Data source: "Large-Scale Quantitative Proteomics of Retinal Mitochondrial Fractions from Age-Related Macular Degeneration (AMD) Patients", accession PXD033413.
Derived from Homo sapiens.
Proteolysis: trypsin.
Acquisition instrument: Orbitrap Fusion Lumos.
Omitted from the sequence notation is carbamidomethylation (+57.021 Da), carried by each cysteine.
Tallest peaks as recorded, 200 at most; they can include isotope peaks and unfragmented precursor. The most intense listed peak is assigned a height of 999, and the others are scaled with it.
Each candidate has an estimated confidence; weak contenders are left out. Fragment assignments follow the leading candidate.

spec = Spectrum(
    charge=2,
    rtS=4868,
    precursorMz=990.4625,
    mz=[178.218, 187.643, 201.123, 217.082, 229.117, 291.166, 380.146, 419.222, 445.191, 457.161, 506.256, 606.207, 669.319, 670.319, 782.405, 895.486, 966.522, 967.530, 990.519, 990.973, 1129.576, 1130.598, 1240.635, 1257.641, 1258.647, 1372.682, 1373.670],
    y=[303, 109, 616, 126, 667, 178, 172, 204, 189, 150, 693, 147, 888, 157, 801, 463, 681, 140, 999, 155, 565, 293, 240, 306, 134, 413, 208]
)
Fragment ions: 291.17 = y3 | 419.22 = y4 | 506.26 = y5 | 669.32 = y6 | 782.41 = y7 | 895.49 = y8 | 966.52 = y9 | 1129.58 = y10 | 1257.64 = y11 | 1372.68 = y12 | 229.12 = b2 | 445.19 = b4 | 201.12 = a2 | 217.08 = internal TD | 380.15 = internal TDY | 670.32 = y6 isotope | 967.53 = y9 isotope | 1258.65 = y11 isotope
Peptide candidates:
#1 VETDYDQYALLYSQGSK [99%]
PTMs: none
Chemical formula: C88H130N20O32
Monoisotopic mass: 1978.9160 Da
Intensity explained: 74%
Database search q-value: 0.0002
Source protein: Prostaglandin-H2 D-isomerase (PTGDS, P41222)
Organism: Homo sapiens
Cleavage: one end was not made by the enzyme
Residues whose order the peaks leave open: V1-E2, T3-D4, G15-K17